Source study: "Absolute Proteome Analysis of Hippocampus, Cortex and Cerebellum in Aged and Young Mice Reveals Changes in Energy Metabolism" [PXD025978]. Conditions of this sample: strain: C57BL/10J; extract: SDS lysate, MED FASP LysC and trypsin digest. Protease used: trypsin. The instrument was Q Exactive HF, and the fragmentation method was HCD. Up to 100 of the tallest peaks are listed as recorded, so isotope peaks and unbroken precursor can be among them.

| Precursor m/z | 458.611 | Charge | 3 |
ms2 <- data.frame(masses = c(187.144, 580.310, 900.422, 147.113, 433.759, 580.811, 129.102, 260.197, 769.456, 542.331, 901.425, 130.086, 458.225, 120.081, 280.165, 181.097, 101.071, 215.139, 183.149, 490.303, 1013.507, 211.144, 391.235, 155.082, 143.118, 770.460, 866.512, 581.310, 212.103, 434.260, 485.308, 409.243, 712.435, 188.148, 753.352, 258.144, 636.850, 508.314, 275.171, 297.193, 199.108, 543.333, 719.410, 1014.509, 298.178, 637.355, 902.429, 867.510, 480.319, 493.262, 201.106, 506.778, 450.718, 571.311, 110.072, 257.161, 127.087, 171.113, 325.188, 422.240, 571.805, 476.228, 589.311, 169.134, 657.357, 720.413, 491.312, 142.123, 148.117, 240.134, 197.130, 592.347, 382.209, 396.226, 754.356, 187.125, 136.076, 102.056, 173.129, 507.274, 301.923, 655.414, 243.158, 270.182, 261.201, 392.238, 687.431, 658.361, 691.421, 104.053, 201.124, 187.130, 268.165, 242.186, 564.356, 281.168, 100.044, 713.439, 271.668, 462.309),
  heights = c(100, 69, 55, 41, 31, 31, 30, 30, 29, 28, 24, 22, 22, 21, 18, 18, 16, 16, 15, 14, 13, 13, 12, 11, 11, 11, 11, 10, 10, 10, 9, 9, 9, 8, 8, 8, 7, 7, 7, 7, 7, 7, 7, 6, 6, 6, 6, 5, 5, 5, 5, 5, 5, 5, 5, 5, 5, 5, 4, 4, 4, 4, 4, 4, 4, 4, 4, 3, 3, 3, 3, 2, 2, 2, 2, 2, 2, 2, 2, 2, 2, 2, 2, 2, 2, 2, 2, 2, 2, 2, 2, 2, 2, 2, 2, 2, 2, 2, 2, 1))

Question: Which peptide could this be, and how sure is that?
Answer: PLPTVPGGLGPIQK (secure, 99%)

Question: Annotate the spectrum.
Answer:
  147.113 y1
  433.759 y9++
  129.102 y1-H2O
  769.456 y8
  542.331 y5
  130.086 y1-NH3
  280.165 int PTV-H2O
  101.071 imm(Q)
  183.149 a2
  490.303 b5-H2O
  211.144 b2
  391.235 b4-H2O
  770.460 y8 isotope
  866.512 y9
  212.103 int PGG
  434.260 y9++ isotope
  485.308 y4
  409.243 b4
  712.435 y7
  258.144 y2-NH3
  508.314 b5
  275.171 y2
  543.333 y5 isotope
  719.410 b8
  298.178 int PTV
  867.510 y9 isotope
  480.319 a5
  257.161 y2-H2O
  325.188 int PGGL
  720.413 b8 isotope
  148.117 y1 isotope
  382.209 int PGGLG
  396.226 int GPIQ
  655.414 y6
  243.158 y4++
  392.238 b4-H2O isotope
  268.165 int LGP
  281.168 int PTV-H2O isotope
  713.439 y7 isotope
  271.668 y5++

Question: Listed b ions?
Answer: b2, b4, b5 and b8.

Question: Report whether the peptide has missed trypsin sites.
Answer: No missed sites.

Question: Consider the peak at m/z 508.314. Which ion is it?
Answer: That peak, m/z 508.314, is b5: the first 5 residues (PLPTV), charge 1+.

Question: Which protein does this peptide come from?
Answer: T-complex protein 11-like protein 1 (Tcp11l1, Q8BTG3), residues 461 to 474.